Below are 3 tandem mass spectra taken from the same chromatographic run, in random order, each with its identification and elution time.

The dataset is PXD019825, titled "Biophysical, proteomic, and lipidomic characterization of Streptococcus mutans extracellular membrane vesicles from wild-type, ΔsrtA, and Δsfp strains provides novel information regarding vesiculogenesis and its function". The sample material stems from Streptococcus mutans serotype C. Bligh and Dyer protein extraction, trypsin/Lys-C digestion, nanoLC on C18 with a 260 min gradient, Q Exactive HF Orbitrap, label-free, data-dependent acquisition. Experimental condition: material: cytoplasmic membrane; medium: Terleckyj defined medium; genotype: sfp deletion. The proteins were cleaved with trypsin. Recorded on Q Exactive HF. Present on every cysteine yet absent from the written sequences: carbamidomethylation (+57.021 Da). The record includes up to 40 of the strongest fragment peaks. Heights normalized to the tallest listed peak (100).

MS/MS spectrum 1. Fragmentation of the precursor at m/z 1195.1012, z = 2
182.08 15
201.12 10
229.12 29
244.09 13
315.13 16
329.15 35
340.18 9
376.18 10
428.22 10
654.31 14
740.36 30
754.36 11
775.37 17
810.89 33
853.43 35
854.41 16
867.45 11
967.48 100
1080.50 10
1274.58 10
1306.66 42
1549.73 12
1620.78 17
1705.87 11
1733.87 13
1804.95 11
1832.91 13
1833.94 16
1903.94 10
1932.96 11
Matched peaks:
| m/z | ion |
|---|---|
| 182.08 | y1 +Y |
| 329.15 | y2 +F |
| 340.18 | b3 +LPE |
| 740.36 | b6 +RDE |
| 853.43 | b7 +I |
| 967.48 | b8 +N |
| 1306.66 | b11 +PEI |
| 1549.73 | b13 +NE |
| 775.37 | b13^2 |
| 1620.78 | b14 +A |
| 810.89 | b14^2 |
| 1733.87 | b15 +L |
| 867.45 | b15^2 |
| 1832.91 | b16 +V |
| 1705.87 | a15 |
| 201.12 | internal VE-CO |
| 229.12 | internal VE |
| 244.09 | internal NE |
| 315.13 | internal NEA |
| 376.18 | internal VEF |
Peptide candidates: {"LPERDEINPEINEALVVEFY": "very strong, 99%"}
Retention time: 115.6 min

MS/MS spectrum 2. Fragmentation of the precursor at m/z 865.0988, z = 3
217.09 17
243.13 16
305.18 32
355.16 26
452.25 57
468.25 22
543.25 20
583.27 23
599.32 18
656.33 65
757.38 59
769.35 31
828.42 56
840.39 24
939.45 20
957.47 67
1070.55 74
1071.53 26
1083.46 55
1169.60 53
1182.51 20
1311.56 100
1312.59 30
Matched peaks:
| m/z | ion |
|---|---|
| 305.18 | y3 +ASK |
| 452.25 | y4 +F |
| 599.32 | y5 +F |
| 656.33 | y6 +G |
| 757.38 | y7 +T |
| 828.42 | y8 +A |
| 957.47 | y9 +E |
| 1070.55 | y10 +L |
| 1169.60 | y11 +V |
| 355.16 | b3 +PEQ |
| 468.25 | b4 +I |
| 583.27 | b5 +D |
| 769.35 | b6 +W |
| 840.39 | b7 +A |
| 1083.46 | b10 +ADG |
| 1311.56 | b12 +VE |
| 939.45 | y9-H2O |
| 243.13 | internal EI |
Peptide candidates: {"PEQIDWAADGVEIVLEATGFFASK": "very strong, 99%"}
Retention time: 181.9 min

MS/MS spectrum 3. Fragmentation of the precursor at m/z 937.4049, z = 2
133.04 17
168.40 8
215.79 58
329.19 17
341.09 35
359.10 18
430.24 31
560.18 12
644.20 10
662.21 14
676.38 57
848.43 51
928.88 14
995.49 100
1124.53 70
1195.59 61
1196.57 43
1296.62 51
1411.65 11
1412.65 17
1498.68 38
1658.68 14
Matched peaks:
| m/z | ion |
|---|---|
| 329.19 | y3 +GPR |
| 430.24 | y4 +T |
| 676.38 | y6 +FV |
| 848.43 | y8 +GD |
| 995.49 | y9 +F |
| 1124.53 | y10 +E |
| 1296.62 | y12 +TA |
| 1411.65 | y13 +N[Deamidated] |
| 1498.68 | y14 +S |
| 359.10 | b3-NH3 |
| 560.18 | b5-H2O |
| 662.21 | b6-NH3 |
| 928.88 | p-NH3^2 |
| 133.04 | imm(C(cam)) |
| 1412.65 | y13 13C |
Peptide candidates: {"QSCSN[Deamidated]TAEFGDFVTGPR": "very strong, 99%"}
Retention time: 71.5 min